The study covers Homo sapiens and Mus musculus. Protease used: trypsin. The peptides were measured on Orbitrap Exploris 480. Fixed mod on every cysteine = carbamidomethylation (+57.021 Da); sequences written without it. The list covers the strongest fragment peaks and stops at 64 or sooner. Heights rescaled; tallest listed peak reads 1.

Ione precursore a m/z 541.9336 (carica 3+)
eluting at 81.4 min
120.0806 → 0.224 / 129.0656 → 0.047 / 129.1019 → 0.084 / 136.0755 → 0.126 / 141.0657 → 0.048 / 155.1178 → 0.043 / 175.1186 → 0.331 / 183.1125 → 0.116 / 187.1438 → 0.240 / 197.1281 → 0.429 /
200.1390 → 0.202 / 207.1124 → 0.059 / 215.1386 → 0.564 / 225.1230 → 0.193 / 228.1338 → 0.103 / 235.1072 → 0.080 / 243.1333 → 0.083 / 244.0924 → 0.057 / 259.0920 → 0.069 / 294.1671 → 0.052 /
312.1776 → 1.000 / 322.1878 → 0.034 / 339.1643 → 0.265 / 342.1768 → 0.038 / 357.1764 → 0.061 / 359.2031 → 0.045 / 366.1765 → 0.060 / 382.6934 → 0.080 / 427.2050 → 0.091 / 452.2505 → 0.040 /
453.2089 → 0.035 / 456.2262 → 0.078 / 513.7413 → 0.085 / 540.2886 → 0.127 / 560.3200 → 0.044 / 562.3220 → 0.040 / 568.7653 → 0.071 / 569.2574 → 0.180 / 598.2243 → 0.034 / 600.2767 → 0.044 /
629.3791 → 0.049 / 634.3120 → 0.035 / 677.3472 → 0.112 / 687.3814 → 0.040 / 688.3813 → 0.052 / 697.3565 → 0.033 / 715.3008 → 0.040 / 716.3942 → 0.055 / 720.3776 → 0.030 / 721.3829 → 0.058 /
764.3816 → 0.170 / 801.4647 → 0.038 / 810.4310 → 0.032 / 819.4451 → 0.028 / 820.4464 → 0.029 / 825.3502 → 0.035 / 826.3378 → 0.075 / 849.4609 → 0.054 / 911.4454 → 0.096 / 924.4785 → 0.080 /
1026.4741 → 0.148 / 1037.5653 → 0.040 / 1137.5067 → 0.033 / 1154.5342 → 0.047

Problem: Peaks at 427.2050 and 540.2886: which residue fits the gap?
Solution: Delta = 113.0836; match: leucine or isoleucine (L/I) (residue mass 113.0841).

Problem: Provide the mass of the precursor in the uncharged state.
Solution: Neutral mass: 1622.779 Da; formula: (m/z − 1.00728) × 3.

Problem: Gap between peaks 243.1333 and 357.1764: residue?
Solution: Gap 114.0431: asparagine (N), residue mass 114.0429.

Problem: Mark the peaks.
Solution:
m/z 175.1186: y1
m/z 312.1776: y2
m/z 427.2050: y3
m/z 540.2886: y4
m/z 677.3472: y5
m/z 764.3816: y6
m/z 382.6934: y6(2+)
m/z 911.4454: y7
m/z 456.2262: y7(2+)
m/z 1026.4741: y8
m/z 513.7413: y8(2+)
m/z 1154.5342: y9
m/z 634.3120: y10(2+)
m/z 243.1333: b2
m/z 357.1764: b3
m/z 294.1671: y2-18
m/z 1137.5067: y9-17
m/z 568.7653: y9-18(2+)
m/z 569.2574: y9-17(2+)
m/z 225.1230: b2-18
m/z 339.1643: b3-18
m/z 452.2505: b4-18
m/z 215.1386: a2
m/z 200.1390: internal LN-28
m/z 207.1124: internal FS-28
m/z 228.1338: internal LN
m/z 235.1072: internal FS
m/z 244.0924: internal QD
m/z 366.1765: internal HLD
m/z 453.2089: internal SHLD
m/z 120.0806: Imm-F

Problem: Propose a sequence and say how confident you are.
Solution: {"ELNLQDFSHLDHR": 0.99}

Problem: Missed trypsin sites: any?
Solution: No.

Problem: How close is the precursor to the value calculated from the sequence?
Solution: Calc. m/z 541.9340, error -0.7 ppm.